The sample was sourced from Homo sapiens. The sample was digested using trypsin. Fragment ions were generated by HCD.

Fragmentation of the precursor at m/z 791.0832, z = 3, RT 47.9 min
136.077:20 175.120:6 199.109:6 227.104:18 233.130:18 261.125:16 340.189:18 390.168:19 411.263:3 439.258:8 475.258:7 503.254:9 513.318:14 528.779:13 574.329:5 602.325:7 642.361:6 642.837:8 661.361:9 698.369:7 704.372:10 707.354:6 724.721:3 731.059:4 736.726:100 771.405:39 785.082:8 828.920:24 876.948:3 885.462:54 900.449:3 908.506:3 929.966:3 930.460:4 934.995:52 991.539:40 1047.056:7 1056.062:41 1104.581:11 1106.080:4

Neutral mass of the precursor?
Take the m/z, subtract 1.00728, multiply what remains by 3, and you get 2370.228 Da.

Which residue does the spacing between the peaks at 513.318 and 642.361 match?
The match is glutamate (E): gap 129.043, residue mass 129.043.

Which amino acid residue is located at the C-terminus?
R = arginine.

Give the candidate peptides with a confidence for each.
YPELVLDKELDREEEPQLR, probability 0.99

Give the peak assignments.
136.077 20 Y immonium
175.120 6 y1
199.109 6 int PE-CO
227.104 18 int PE
233.130 18 a2
261.125 16 b2
340.189 18 int PEL
390.168 19 b3
411.263 3 ?
439.258 8 int PELV
475.258 7 a4
503.254 9 b4
513.318 14 y4
528.779 13 y8 2+
574.329 5 a5
602.325 7 b5
642.361 6 y5
642.837 8 y10 2+
661.361 9 y16 3+
698.369 7 ?
704.372 10 y17 3+
707.354 6 y11 2+
724.721 3 ?
731.059 4 ?
736.726 100 y18 3+
771.405 39 y6
785.082 8 prec-H2O 3+
828.920 24 y13 2+
876.948 3 y14-NH3 2+
885.462 54 y14 2+
900.449 3 y7
908.506 3 ?
929.966 3 b15 2+
930.460 4 b15 2+ isotope
934.995 52 y15 2+
991.539 40 y16 2+
1047.056 7 y17-H2O 2+
1056.062 41 y17 2+
1104.581 11 y18 2+
1106.080 4 ?